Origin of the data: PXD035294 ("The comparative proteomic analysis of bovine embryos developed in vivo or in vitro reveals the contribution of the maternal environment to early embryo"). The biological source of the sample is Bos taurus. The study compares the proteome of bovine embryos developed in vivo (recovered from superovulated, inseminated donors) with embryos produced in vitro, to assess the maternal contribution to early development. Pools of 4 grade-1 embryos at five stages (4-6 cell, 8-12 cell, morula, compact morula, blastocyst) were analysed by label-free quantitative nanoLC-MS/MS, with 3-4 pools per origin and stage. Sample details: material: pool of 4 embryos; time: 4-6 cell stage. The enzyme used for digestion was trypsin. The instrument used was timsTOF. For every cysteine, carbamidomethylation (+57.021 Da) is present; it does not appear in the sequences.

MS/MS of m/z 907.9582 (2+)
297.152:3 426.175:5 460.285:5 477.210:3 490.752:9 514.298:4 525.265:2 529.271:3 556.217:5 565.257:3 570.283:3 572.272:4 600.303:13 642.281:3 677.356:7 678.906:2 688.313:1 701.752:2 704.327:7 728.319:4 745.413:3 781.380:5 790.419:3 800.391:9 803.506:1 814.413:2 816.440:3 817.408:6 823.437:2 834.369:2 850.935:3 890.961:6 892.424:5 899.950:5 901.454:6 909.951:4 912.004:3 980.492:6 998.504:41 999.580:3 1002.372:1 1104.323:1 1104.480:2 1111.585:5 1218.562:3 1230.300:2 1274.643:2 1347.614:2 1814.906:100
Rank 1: GGNSQFLLPSHYPEIR (confidence 0.90)
Modifications: none
Formula: C82H123N23O24
Monoisotopic mass: 1813.9111 Da
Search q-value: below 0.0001
Protein match: sn-1-specific diacylglycerol lipase ABHD11 (ABHD11, Q3SZ73)
Protein's organism: Bos taurus
Measured neutral mass: 1813.902 Da
Fragment matches: {"precursor": 1814.91, "y8": 998.50, "b8-NH3": 800.39, "y8-H2O²⁺": 490.75, "y5": 677.36, "b7": 704.33, "b8": 817.41, "y7": 901.45, "y8-H2O": 980.49, "y9": 1111.59, "b5-H2O": 426.18, "y4": 514.30, "y14²⁺": 850.94, "y6": 814.41}